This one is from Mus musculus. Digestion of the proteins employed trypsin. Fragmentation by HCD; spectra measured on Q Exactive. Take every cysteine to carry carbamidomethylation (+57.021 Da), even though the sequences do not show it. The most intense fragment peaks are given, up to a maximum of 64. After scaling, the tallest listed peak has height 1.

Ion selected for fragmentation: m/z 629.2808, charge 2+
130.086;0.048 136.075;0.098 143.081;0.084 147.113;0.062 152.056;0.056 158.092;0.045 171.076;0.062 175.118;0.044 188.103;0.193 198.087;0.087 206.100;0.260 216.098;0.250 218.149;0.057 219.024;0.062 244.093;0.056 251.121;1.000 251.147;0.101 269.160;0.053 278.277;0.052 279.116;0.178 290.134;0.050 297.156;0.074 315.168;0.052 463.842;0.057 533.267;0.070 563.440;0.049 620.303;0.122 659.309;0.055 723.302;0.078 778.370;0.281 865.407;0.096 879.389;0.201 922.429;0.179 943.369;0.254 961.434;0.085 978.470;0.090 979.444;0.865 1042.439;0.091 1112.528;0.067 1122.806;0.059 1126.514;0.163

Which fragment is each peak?
| m/z | ion |
|---|---|
| 290.134 | y3 |
| 533.267 | y5 |
| 620.303 | y6 |
| 778.370 | y8 |
| 865.407 | y9 |
| 922.429 | y10 |
| 979.444 | y11 |
| 1126.514 | y12 |
| 279.116 | b2 |
| 961.434 | y11-18 |
| 251.121 | a2 |

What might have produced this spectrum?
MFGGSGTSSRPSS
P(correct): 0.99
Alternatives: none

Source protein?
Vimentin (Vim, P20152), residues 14 to 26.

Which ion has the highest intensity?
m/z 251.121 represents a2, namely the first 2 residues (MF), charge 1+, minus CO.

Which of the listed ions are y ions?
y3, y5, y6, y8, y9, y10, y11 and y12.

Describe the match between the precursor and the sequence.
Calculation gives m/z 629.2801, hence an error of +1.2 ppm.